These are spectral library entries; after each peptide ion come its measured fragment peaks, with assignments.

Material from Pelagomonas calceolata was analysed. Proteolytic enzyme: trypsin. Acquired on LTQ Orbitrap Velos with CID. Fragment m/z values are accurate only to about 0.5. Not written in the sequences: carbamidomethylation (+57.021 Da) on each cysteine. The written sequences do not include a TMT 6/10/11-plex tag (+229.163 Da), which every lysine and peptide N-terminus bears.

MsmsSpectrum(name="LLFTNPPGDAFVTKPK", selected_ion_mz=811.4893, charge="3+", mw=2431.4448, data=[(230.1,84),(343.3,270,"b1"),(367.2,115),(376.3,122,"y1"),(456.4,348,"b2"),(457.5,91,"b2 M+1"),(466.8,229),(473.4,871,"y2"),(474.3,225,"y2 M+1"),(515.9,131,"y5^2+"),(575.5,101,"a3"),(589.7,132),(602.7,79),(603.4,277,"b3"),(604.5,113,"b3 M+1"),(624.4,119),(625.2,999,"y7^2+"),(626.3,165),(634.7,90),(686.4,110),(704.6,396,"b4"),(705.5,153,"b4 M+1"),(709.2,91),(713.5,156),(759.5,253,"y10^2+"),(760.4,273),(767.5,106),(773.1,96),(773.7,441),(774.7,147),(775.5,84),(776.6,86),(783.9,187),(818.5,584,"b5"),(819.6,247,"b5 M+1"),(830.7,88,"y3"),(865.1,171,"y12^2+"),(866.0,128),(913.1,132),(914.1,88),(915.9,283,"y13^2+"),(931.8,446,"y4"),(932.7,140,"y4 M+1"),(958.8,93),(972.5,184),(980.9,643,"b14^2+"),(982.1,197),(989.4,318,"y14^2+"),(1030.8,237,"y5"),(1031.8,100,"y5 M+1"),(1045.6,139,"y15^2+"),(1046.3,157),(1102.4,111),(1129.4,126),(1130.9,139),(1137.7,80),(1138.3,275),(1139.4,451),(1140.8,145),(1142.8,89),(1144.0,80),(1177.8,137,"y6"),(1184.7,150,"b9"),(1185.8,118,"b9 M+1")])
Conf.: 0.99

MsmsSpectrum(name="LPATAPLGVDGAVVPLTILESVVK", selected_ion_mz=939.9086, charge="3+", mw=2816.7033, data=[(343.1,67,"b1"),(376.2,308,"y1"),(475.4,579,"y2"),(476.3,75,"y2 M+1"),(525.3,108,"b9^2+"),(574.4,165,"y3"),(602.6,61),(611.5,275,"b11^2+"),(612.5,41),(638.4,69),(647.1,532,"b12^2+"),(661.4,229,"y4"),(664.5,67,"y10^2+"),(665.4,53),(667.4,113),(683.4,260,"b5"),(684.4,68,"b5 M+1"),(696.6,377,"b13^2+"),(714.7,40),(745.7,84),(746.3,232,"b14^2+"),(766.5,85),(790.5,132,"y5"),(791.5,55,"y5 M+1"),(835.5,95),(836.5,49),(859.9,69),(893.7,53,"b7"),(894.8,62),(900.1,41),(901.6,54,"b17^2+"),(902.5,49),(903.6,109,"y6"),(904.7,79,"y6 M+1"),(949.3,348,"b18-H2O^2+"),(950.4,65),(952.5,49),(953.7,42),(1015.5,195),(1049.6,68,"b9"),(1050.7,48,"b9 M+1"),(1051.7,41),(1079.7,123),(1105.4,46),(1117.7,55,"y8"),(1123.0,120,"b21^2+"),(1163.1,171,"b22-H2O^2+"),(1163.8,958),(1172.6,83,"b22^2+"),(1173.6,59),(1221.5,56),(1222.3,999),(1292.8,52,"b12"),(1309.8,44,"y10-H2O"),(1327.9,308,"y10"),(1328.9,195,"y10 M+1"),(1391.9,314,"b13"),(1392.9,153,"b13 M+1"),(1393.8,75),(1426.9,85,"y11"),(1428.0,48,"y11 M+1"),(1490.9,454,"b14"),(1491.9,347,"b14 M+1"),(1493.0,86)])
Conf.: 0.99